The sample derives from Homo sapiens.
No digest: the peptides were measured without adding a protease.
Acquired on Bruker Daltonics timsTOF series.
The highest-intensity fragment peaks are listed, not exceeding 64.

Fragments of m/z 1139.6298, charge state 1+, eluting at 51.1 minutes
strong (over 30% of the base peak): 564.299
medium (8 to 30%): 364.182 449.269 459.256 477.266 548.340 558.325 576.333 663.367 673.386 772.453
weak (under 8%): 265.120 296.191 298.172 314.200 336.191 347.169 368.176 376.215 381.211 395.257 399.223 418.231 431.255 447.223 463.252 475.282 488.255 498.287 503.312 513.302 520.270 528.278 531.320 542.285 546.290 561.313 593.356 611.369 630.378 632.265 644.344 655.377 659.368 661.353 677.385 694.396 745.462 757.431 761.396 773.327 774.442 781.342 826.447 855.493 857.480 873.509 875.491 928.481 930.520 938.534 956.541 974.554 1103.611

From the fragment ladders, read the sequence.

The neutral mass calculated from the precursor m/z 1139.6298 and charge 1+ is 1138.623 Da.

y-ion ladder, read starting at the C-terminus, from H2O plus a proton (19.018):
y? 368.176: +349.158 = a gap, perhaps W + Y
y? 564.299: +196.123 = a gap, perhaps P + V
y? 663.367: +99.068 = V
The last y ion falls 476.26 short of MH+, which corresponds to a stretch of undetermined residues

b series | from N-terminus | start H+ (1.007):
b? 314.200: +313.193 = a stretch of undetermined residues
b? 477.266: +163.066 = Y
b? 576.333: +99.067 = V
b? 673.386: +97.053 = P
b? 772.453: +99.067 = V
b? 873.509: +101.056 = T
b? 974.554: +101.045 = T
Going from the last b ion to the whole peptide (MH+ minus water): 147.07 = F

These singly charged ions give only part of the sequence: [313.193 Da]YVPVTTF.

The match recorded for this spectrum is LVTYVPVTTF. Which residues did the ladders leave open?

LVT weighs 313.200, for the gap of 313.193.
Whole peptide: calculated 1138.627 Da, measured 1138.623.

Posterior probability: 99%
Annotation:
- 564.299: y5
- 477.266: b4
- 576.333: b5
- 459.256: int YVPV
- 548.340: a5
- 449.269: a4
- 673.386: b6
- 558.325: b5-H2O
- 663.367: y6
- 364.182: int VTY
- 772.453: b7
- 546.290: y5-H2O
- 463.252: int VTYV
- 873.509: b8
- 399.223: int PVTT
- 368.176: y3
- 265.120: int TY
- 314.200: b3
- 296.191: int VPV
- 655.377: b6-H2O
- 956.541: b9-H2O
- 298.172: int PVT
- 974.554: b9
- 855.493: b8-H2O